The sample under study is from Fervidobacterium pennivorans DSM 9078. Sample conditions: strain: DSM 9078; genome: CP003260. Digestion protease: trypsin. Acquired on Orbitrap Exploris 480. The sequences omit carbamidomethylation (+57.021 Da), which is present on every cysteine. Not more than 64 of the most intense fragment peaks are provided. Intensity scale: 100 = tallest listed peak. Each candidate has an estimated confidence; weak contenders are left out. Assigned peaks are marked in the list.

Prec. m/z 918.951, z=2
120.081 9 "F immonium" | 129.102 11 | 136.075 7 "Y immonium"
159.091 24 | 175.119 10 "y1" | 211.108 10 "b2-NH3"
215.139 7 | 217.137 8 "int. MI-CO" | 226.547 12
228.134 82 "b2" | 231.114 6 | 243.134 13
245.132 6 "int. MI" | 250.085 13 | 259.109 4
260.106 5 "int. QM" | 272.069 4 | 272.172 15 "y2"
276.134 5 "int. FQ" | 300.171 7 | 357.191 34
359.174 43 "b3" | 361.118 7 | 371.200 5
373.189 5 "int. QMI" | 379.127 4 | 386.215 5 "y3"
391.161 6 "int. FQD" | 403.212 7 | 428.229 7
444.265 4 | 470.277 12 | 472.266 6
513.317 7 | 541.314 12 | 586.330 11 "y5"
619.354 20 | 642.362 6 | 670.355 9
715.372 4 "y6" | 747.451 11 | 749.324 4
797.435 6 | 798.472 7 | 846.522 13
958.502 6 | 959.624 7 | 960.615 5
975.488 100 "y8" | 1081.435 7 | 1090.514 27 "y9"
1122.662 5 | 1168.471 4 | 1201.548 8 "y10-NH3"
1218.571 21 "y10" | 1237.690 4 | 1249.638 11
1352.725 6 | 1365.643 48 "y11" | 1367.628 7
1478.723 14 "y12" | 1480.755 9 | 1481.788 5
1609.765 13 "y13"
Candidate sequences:
- VQMIFQDPYESLNPR	0.99
Monoisotopic mass: 1835.8876 Da | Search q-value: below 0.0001 | Protein's organism: Fervidobacterium pennivorans